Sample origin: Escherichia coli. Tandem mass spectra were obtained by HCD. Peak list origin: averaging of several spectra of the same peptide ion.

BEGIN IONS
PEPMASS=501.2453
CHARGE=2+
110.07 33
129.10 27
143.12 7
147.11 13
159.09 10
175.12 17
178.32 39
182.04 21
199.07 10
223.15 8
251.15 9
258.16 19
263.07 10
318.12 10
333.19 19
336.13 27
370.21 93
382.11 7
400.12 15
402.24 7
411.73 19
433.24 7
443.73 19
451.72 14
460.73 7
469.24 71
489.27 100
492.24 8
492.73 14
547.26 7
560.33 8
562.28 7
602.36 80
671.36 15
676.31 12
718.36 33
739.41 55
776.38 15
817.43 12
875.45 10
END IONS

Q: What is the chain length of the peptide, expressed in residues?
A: 8 residues in total.

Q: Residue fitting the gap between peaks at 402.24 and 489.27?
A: A difference of 87.03 is observed; it matches serine (S), residue mass 87.03.

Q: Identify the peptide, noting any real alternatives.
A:
#1 DM(+15.99)HISNLR [high, 99%]

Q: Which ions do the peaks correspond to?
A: 110.07 [H immonium], 175.12 [y1], 199.07 [b2-64], 223.15 [internal HI-28], 251.15 [internal HI], 263.07 [b2], 336.13 [b3-64], 370.21 [y6^2+], 382.11 [b3-18], 400.12 [b3], 402.24 [y3], 411.73 [y7-64^2+], 443.73 [y7^2+], 469.24 [parent-64^2+], 489.27 [y4], 492.24 [parent-18^2+], 492.73 [parent-17^2+], 602.36 [y5], 739.41 [y6]

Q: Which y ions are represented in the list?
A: y1, y3, y4, y5, y6 and y7.

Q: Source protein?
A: Transcriptional regulatory protein CpxR (cpxR, P0AE88), residues 198 to 205.

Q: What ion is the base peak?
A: The peak at m/z 489.27 is the ion y4, which here means the last 4 residues (SNLR), charge 1+.